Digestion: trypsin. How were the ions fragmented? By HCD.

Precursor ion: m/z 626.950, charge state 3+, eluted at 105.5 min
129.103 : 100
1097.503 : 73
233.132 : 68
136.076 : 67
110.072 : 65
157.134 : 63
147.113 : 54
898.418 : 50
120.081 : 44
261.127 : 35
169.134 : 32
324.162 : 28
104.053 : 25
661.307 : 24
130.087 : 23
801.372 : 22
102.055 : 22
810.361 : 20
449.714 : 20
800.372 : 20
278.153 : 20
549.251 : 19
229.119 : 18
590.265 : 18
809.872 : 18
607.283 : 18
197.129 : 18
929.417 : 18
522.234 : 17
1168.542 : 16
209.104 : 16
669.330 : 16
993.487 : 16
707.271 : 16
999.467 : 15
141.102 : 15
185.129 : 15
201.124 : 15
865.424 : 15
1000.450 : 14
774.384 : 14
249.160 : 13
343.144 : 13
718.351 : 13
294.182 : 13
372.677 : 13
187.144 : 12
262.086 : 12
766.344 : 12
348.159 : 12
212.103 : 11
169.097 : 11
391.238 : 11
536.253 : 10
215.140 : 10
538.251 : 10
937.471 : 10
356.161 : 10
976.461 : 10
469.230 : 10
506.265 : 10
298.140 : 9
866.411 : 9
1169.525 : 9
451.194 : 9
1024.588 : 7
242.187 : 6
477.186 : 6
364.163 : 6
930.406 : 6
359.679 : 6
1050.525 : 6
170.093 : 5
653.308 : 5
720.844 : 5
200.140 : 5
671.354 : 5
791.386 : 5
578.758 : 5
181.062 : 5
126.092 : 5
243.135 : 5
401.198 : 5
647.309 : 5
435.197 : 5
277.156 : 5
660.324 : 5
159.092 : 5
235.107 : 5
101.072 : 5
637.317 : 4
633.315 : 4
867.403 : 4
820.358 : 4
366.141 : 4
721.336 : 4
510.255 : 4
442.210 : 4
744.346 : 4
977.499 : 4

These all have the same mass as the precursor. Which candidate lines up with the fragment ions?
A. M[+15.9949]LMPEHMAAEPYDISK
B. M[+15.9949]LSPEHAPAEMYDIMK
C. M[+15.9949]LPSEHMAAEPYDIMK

B
Compare the matched b and y ions: 6 for A, 18 for B and 11 for C.

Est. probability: 0.90
Assignments: 147.113 = y1, 278.153 = y2, 391.238 = y3, 506.265 = y4, 669.330 = y5, 800.372 = y6, 929.417 = y7, 1000.450 = y8, 1097.503 = y9, 549.251 = y9++, 1168.542 = y10, 653.308 = y11++, 766.344 = y13++, 809.872 = y14++, 866.411 = y15++, 261.127 = b2, 348.159 = b3, 356.161 = b6++, 129.103 = y1-H2O, 130.087 = y1-NH3, 197.129 = b2-CH4SO, 510.255 = b5-CH4SO, 718.351 = b7-CH4SO, 233.132 = a2, 298.140 = PAE internal, 364.163 = PEH internal, 435.197 = PEHA internal, 451.194 = SPEH internal, 707.271 = PAEMYD internal, 102.055 = imm E, 104.053 = imm M, 110.072 = imm H, 136.076 = imm Y